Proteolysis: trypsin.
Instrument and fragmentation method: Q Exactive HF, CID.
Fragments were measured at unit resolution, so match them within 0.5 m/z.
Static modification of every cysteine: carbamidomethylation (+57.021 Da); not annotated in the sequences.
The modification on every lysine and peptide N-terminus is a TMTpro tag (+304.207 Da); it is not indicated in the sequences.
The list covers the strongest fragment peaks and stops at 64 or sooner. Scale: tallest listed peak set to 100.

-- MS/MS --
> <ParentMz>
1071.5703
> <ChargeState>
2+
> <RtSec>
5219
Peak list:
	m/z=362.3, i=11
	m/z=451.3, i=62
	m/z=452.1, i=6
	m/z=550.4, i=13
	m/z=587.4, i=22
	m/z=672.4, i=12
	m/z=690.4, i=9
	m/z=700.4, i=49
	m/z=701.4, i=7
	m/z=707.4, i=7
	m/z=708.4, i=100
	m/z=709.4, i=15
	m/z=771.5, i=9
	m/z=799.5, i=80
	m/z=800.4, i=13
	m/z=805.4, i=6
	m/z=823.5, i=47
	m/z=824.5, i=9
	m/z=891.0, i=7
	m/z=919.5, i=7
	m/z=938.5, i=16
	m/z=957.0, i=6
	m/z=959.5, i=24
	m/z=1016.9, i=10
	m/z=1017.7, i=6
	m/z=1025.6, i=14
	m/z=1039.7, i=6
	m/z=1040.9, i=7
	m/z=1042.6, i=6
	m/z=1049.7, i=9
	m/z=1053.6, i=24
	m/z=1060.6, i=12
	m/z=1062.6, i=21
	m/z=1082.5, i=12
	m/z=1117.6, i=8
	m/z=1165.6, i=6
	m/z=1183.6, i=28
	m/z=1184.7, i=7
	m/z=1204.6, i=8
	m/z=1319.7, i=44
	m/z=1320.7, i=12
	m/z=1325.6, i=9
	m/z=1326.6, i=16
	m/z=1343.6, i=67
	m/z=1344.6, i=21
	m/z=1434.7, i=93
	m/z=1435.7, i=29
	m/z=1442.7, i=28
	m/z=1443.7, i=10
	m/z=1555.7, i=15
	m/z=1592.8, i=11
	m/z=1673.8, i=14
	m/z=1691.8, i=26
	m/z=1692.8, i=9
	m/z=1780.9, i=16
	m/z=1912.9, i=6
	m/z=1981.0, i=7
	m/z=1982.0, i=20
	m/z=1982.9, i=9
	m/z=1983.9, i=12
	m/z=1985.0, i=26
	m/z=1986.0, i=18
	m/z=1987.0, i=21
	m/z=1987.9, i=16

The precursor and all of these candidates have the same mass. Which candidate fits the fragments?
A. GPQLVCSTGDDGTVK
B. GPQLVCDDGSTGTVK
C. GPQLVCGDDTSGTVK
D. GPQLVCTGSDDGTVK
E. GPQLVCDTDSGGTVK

Option D, GPQLVCTGSDDGTVK. b and y ions matched in the spectrum: 22 for A, 18 for B, 19 for C, 26 for D and 18 for E.

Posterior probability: 99%
Matched peaks:
y4	708.4
b11	1434.7
b5	799.5
y10	1343.6
y1	451.3
b4	700.4
y5	823.5
b10	1319.7
b11 isotope	1435.7
y9	1183.6
y11	1442.7
b14	1691.8
b6	959.5
b3	587.4
precursor-H2O 2+	1062.6
y10 isotope	1344.6
y6	938.5
y14	1780.9
y10-NH3	1326.6
y4 isotope	709.4
y12	1555.7
b14-H2O	1673.8
y7	1025.6
b5 isotope	800.4
y2	550.4
y8	1082.5
b10 isotope	1320.7
b7	1060.6
y10 2+ or a4	672.4
b1	362.3
b13	1592.8
y11 isotope	1443.7
a5	771.5
b14 isotope	1692.8
y5 isotope	824.5
y10-H2O	1325.6
y4-H2O	690.4
b8	1117.6
b9	1204.6
y9 isotope	1184.7
b4 isotope	701.4
y14 2+	891.0
b7-H2O	1042.6
y5-H2O	805.4
y9-H2O	1165.6
y1 isotope	452.1